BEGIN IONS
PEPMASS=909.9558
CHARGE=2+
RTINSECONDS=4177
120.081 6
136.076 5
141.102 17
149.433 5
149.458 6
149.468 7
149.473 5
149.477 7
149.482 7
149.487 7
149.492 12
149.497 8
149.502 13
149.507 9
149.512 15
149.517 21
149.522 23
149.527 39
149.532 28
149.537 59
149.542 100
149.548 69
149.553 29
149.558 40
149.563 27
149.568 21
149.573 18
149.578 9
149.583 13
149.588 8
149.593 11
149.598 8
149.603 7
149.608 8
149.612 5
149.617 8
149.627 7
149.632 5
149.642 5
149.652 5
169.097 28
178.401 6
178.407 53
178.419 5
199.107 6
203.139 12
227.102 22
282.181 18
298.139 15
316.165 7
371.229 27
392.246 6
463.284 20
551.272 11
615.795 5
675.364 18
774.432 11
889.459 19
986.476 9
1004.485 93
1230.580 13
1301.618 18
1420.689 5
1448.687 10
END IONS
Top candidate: [+304.2071]-SAPDVDDPEAFPALA
Reliability: 99%
PTMs: a TMTpro tag on the N-terminus | Calculated mass: 1817.9008 Da | Precursor error: -2.1 ppm | Cleavages seen: 10 of 14 | Protein match: SERPINE1 mRNA-binding protein 1 (SERBP1, Q8NC51) | Protein positions: 394-408
Peak assignments: [(120.08, "immonium F"), (203.14, "y2"), (282.18, "int PAL"), (298.14, "int PEA"), (316.17, "int AFP"), (371.23, "y4"), (392.25, "b1"), (463.28, "b2"), (675.36, "b4"), (774.43, "b5"), (889.46, "b6"), (986.48, "b7-H2O"), (1004.49, "b7"), (1230.58, "b9"), (1301.62, "b10"), (1420.69, "a11"), (1448.69, "b11")]

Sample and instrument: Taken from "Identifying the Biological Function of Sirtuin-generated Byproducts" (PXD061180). Sample organism: Homo sapiens. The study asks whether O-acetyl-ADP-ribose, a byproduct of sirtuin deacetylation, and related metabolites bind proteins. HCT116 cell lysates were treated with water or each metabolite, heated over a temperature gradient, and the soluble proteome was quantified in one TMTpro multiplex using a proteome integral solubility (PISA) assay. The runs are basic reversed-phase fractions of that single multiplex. Experimental condition: strain: HCT116; material: cell lysate; extract: soluble fraction after 48-58 °C heat gradient; multiplexed treatments: water control, O-acetyl-ADP-ribose, ADP-ribose, nicotinamide, NAD, AMP (1 mM each). The proteins had been digested by trypsin. Mass spectrometer Orbitrap Fusion Lumos, fragmentation HCD.